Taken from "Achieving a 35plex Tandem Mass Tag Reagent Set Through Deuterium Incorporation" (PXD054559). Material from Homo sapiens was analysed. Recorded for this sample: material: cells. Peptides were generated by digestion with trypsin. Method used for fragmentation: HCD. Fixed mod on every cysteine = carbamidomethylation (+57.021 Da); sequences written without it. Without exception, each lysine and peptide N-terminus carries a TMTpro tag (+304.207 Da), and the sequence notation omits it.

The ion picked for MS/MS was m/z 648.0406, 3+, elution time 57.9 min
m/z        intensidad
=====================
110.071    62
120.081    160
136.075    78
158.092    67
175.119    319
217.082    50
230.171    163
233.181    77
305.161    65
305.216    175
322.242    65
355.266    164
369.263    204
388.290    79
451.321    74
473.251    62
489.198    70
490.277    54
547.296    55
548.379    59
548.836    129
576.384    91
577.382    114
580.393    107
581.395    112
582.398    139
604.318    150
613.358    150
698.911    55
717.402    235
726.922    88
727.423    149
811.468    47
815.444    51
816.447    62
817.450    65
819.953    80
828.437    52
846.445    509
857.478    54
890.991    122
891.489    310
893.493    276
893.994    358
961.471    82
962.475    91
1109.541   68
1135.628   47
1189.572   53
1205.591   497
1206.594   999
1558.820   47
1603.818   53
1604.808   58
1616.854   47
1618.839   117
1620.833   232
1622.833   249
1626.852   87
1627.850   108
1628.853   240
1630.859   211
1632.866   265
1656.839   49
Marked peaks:
175.119: y(1)
490.277: y(4)
547.296: y(5)
604.318: y(6)
717.402: y(7)
846.445: y(8)
961.471: y(9)
1205.591: y(11)
369.263: b(1)^2
548.836: b(4)^2
613.358: b(5)^2
726.922: b(8)^2
158.092: y(1)-17
305.161: y(2)-17
473.251: y(4)-17
828.437: y(8)-18
489.198: int PFDE
120.081: imm F
305.216: tag ion
727.423: b(8)^2 isotope
962.475: y(9) isotope
Best hit: KPFDEIGGPAFR
ID confidence: 99%
Monoisotopic mass: 1941.0969 Da | Precursor error: +1.6 ppm | Matched intensity: 37% | Cleavages seen: 8 of 11 | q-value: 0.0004 | Protein match: Mitogen-activated protein kinase kinase kinase 7 (MAP3K7, O43318) | Location: 227-238 | Species: Homo sapiens | Precursor neutral mass: 1941.100 Da | Order taken from the database: P2-F3, P9-F11